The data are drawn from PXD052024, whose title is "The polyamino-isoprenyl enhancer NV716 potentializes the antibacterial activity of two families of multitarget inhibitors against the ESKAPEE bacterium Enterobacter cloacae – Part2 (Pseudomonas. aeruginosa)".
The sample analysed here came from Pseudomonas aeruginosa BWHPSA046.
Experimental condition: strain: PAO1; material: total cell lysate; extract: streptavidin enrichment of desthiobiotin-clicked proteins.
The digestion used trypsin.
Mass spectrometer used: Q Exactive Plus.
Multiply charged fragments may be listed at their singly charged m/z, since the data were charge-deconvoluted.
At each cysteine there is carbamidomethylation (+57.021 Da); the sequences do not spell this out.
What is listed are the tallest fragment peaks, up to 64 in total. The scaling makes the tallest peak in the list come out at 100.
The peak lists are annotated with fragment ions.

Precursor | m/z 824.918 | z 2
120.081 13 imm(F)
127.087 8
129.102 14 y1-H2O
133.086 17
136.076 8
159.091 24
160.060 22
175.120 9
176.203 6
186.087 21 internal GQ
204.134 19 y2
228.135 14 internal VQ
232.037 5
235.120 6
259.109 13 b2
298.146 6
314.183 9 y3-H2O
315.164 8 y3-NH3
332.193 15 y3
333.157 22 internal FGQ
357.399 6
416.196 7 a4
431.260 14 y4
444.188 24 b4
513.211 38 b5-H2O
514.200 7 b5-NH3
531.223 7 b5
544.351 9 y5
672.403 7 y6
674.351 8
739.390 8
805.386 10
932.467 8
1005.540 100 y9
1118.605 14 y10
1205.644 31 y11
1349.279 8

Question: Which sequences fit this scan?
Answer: [Gln->pyro-Glu]-QFGQSIGEFQLVQGK 0.99

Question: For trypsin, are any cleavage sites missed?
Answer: No, none.

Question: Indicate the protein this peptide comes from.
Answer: Isovaleryl-CoA dehydrogenase, mitochondrial (liuA, A0A077JWA3), residues 275 to 289; number of other genes with the same peptide: 6.

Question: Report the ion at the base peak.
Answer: m/z 1005.540 is assigned as y9, that is, the last 9 residues (GEFQLVQGK), charge 1+.

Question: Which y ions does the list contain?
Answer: y2, y3, y4, y5, y6, y9, y10 and y11.